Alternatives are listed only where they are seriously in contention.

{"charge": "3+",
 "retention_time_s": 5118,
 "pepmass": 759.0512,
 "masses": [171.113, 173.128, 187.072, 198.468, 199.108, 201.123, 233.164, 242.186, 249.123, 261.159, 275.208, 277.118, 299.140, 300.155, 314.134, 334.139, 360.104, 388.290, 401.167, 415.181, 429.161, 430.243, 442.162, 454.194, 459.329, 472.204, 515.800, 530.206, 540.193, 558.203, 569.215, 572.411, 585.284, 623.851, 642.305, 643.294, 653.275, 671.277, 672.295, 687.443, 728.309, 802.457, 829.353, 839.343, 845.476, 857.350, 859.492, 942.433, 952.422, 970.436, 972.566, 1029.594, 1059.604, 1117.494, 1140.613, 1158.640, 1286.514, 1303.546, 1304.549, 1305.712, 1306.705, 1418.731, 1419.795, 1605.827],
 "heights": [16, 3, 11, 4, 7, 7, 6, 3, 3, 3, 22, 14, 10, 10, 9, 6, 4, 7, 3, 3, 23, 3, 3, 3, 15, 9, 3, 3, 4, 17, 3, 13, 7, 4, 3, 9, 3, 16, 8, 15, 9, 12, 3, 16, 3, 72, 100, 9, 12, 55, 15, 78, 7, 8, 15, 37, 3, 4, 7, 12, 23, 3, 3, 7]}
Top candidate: PTDDELGELFEGIGDDIAIKK
Estimated probability: 0.99
Modified residues: none
Formula: C100H159N23O37
Theoretical neutral mass: 2274.1267 Da
Error: +2.2 ppm
Matched intensity: 84%
Protein's organism: Sordaria macrospora
Measured neutral mass: 2274.132 Da
Order taken from the database: P1-T2
Peaks accounted for: y8 (859.492), y10 (1029.594), b8 (857.350), b9 (970.436), y11 (1158.640), b4 (429.161), y2 (275.208), b5 (558.203), a2 (171.113), b8-H2O (839.343), b6 (671.277), y9 (972.566), y6 (687.443), y11-H2O (1140.613), y4 (459.329), internal FE (277.118), y5 (572.411), y12 (1305.712), y7 (802.457), b9-H2O (952.422), internal GE (187.072), internal ELG (300.155), b3 (314.134), b7 (728.309), a6 (643.294), b10 (1117.494), b2 (199.108), y3 (388.290), internal LF-CO (233.164), internal FEG (334.139), b12 (1303.546), internal DDE (360.104), b5-H2O (540.193), internal DELG (415.181), a4 (401.167), internal FE-CO (249.123), y8^2 (430.243), internal LF (261.159), b6-H2O (653.275), a8 (829.353), a5 (530.206), internal IK (242.186)

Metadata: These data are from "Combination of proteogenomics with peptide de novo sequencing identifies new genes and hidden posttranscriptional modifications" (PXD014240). Taxonomy: Sordaria macrospora. Sample details: strain: R19027 (wild type); genotype: wild type; genome: PRJNA391581; material: mycelium; time: 7 days; medium: BMM liquid medium; method: trypsin digestion, pH 8. Protein cleavage by trypsin.